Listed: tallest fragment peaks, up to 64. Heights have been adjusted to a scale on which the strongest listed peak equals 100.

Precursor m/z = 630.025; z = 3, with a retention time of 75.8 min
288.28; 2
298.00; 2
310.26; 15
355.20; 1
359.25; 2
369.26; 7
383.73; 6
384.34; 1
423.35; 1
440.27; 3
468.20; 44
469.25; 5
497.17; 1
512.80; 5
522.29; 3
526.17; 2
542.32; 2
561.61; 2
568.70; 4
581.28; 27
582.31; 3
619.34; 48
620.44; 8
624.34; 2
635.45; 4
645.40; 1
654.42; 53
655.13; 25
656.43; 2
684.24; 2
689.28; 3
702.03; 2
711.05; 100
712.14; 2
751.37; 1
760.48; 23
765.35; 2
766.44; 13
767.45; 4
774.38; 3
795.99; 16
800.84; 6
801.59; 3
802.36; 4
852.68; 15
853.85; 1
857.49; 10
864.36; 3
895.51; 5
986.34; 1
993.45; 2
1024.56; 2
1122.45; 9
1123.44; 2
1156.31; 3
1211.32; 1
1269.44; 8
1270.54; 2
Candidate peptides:
1. ALLAVLPSVEEFPYAIR, 0.99
Theoretical neutral mass: 1887.0506 Da; Share of listed intensity explained: 82%; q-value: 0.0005; Organism: Butyrivibrio fibrisolvens; Observed mass: 1887.053 Da
Assigned peaks: y12^2 = 711.05 | y11^2 = 654.42 | y5 = 619.34 | b5 = 468.20 | b6 = 581.28 | y13^2 = 760.48 | y14^2 = 795.99 | y15^2 = 852.68 | y5^2 = 310.26 | y6 = 766.44 | b16^2 = 857.49 | b11 = 1122.45 | y5 M+1 = 620.44 | b4 = 369.26 | b15^2 = 800.84 | b5 M+1 = 469.25 | y7 = 895.51 | y8^2 = 512.80 | y6 M+1 = 767.45 | b12^2 = 635.45 | y4 = 522.29 | b6 M+1 = 582.31 | a5 = 440.27 | b9 = 864.36 | y2 = 288.28 | y8 = 1024.56 | y3 = 359.25

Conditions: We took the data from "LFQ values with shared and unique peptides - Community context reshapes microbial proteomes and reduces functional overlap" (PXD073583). Experimental condition: medium: YCFA medium. Digest: trypsin. Note that fragmentation was by CID. Fragment tolerance: 0.5 m/z.